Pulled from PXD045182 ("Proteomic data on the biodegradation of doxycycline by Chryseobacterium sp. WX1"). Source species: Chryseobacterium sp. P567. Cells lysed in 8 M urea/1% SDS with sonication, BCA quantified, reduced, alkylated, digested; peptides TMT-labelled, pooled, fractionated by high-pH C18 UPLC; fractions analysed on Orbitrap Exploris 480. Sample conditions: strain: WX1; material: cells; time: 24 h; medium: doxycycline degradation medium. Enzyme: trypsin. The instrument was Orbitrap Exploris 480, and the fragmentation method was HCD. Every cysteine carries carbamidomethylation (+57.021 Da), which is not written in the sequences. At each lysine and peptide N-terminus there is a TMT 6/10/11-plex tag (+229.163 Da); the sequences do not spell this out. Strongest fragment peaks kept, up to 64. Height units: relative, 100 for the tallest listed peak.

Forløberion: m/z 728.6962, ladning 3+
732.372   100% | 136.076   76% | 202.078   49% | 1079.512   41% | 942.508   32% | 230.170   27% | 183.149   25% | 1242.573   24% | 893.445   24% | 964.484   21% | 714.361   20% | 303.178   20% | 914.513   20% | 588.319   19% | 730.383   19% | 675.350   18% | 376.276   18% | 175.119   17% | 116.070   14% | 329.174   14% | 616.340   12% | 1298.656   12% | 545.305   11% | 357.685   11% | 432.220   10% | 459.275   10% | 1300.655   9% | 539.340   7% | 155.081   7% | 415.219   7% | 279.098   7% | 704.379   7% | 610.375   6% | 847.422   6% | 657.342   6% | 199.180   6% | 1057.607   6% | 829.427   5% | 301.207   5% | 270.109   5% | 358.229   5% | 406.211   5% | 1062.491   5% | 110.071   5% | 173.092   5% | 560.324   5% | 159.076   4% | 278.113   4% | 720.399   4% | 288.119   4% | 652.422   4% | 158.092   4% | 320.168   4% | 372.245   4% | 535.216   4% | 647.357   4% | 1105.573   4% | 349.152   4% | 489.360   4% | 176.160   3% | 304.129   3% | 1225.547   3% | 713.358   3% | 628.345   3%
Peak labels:
y1 175.119
y2 303.178
y3 432.220
y4 545.305
y5 616.340
y6 730.383
y7 893.445
y8 964.484
b1 301.207
b2 358.229
b3 459.275
b4 588.319
b5 675.350
b6 732.372
b7 829.427
b8 942.508
b9 1105.573
y1-NH3 158.092
y6-NH3 713.358
b5-H2O 657.342
b6-H2O 714.361
a4 560.324
a5 647.357
a6 704.379
a8 914.513
int(GP) 155.081
int(GT) 159.076
int(GTE-H2O) 270.109
int(YN) 278.113
int(GTE) 288.119
int(YNA) 349.152
imm(Y) 136.076
whole tag 230.170
Suggested sequence: AGTESGPIYNAYNAIEQR at M+1
Est. probability: 0.90
Modified residues: only the fixed ones
Molecular formula: C92[13C]4H148N25[15N]O32
Calculated mass: 2182.0858 Da
Neutral mass: 2183.067 Da (M+1 peak)
Order taken from the database: none